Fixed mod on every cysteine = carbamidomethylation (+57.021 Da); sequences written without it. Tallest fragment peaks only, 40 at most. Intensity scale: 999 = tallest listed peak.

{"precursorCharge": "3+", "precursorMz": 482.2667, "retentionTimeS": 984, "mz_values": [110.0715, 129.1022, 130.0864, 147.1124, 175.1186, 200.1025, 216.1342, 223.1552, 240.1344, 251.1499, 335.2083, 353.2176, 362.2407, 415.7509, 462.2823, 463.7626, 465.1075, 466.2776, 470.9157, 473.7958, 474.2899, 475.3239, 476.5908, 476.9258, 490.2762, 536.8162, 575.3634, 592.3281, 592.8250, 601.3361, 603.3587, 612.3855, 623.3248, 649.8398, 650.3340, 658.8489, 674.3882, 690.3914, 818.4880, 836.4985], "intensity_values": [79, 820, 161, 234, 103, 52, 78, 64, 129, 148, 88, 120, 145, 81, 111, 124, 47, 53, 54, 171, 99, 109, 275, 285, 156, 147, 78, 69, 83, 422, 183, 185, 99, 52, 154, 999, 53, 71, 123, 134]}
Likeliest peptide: KDELERVAKSNR
How sure: confident
Calculated mass: 1443.7794 Da
Error: -0.8 ppm
Explained intensity: 42%
Bond coverage: 6 of 11
From protein: Small ribosomal subunit protein uS7 (RPS5, P46782)
Observed mass: 1443.778 Da
Order taken from the database: L4-E5, V7-N11
Annotated peaks: 175.12 [y1], 216.13 [a2], 415.75 [y7++], 476.59 [parent-NH3+++], 476.93 [parent-NH3+++ iso1], 536.82 [y9++], 592.33 [y10-H2O++], 592.83 [y10-NH3++], 601.34 [y10++], 649.84 [y11-H2O++], 650.33 [y11-NH3++], 658.85 [y11++], 674.39 [y6]

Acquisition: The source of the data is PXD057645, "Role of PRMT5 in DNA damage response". Material from Homo sapiens was analysed. Sample conditions: treatment: untreated. Cleaved with trypsin. Setup: Orbitrap Exploris 240, HCD.